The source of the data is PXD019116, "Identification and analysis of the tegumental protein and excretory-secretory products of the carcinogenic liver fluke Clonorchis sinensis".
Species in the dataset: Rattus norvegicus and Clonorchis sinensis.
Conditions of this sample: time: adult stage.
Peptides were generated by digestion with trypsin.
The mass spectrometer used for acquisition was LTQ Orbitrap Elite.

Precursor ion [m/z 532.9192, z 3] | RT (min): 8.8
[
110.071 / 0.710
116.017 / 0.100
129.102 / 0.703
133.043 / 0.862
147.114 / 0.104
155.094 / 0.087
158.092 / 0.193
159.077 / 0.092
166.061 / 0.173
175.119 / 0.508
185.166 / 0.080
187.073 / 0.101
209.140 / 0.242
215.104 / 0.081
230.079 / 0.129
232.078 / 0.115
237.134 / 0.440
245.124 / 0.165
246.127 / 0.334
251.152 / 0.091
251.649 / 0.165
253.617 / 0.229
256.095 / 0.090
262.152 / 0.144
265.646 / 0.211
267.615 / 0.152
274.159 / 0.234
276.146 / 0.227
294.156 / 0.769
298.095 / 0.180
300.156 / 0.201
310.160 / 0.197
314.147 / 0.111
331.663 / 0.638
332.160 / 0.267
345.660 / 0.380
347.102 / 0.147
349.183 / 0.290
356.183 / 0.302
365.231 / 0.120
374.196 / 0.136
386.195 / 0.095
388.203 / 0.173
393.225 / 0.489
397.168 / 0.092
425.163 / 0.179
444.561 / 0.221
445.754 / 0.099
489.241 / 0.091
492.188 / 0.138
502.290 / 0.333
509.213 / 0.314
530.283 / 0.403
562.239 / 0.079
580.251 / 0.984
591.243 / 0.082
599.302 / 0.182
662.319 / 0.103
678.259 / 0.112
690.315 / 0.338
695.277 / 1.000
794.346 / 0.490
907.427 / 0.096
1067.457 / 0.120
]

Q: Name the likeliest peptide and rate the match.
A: GVHVHC(cam)IVDAC(cam)SSR (99%)

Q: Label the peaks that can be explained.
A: 695.277: y(6); 580.251: y(5); 133.043: imm(C(cam)); 294.156: b(3); 110.071: imm(H); 129.102: a(2); 175.119: y(1); 794.346: y(7); 393.225: b(4); 237.134: int VH; 530.283: b(5); 345.660: b(6)++; 690.315: b(6); 502.290: a(5); 509.213: y(4); 349.183: y(3); 332.160: y(3)-NH3; 209.140: int VH-CO; 276.146: b(3)-H2O; 265.646: b(5)++; 158.092: y(1)-NH3; 298.095: int HC(cam); 245.124: y(2)-NH3; 347.102: int DAC(cam); 262.152: y(2); 492.188: y(4)-NH3; 374.196: int HVH; 365.231: a(4); 1067.457: y(9); 662.319: a(6); 187.073: int DA; 907.427: y(8); 397.168: int VHC(cam); 159.077: int DA-CO; 215.104: int VD; 562.239: y(5)-H2O

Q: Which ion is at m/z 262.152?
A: m/z 262.152 is y(2): the last 2 residues (SR), charge 1+.

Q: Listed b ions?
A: b3, b4, b5 and b6.

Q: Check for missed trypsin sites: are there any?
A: Missed sites: 0.

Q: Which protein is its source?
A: Isochorismatase domain-containing protein 2, mitochondrial (CSKR_106076, A0A8T1MAZ6, Clonorchis sinensis), residues 125 to 138.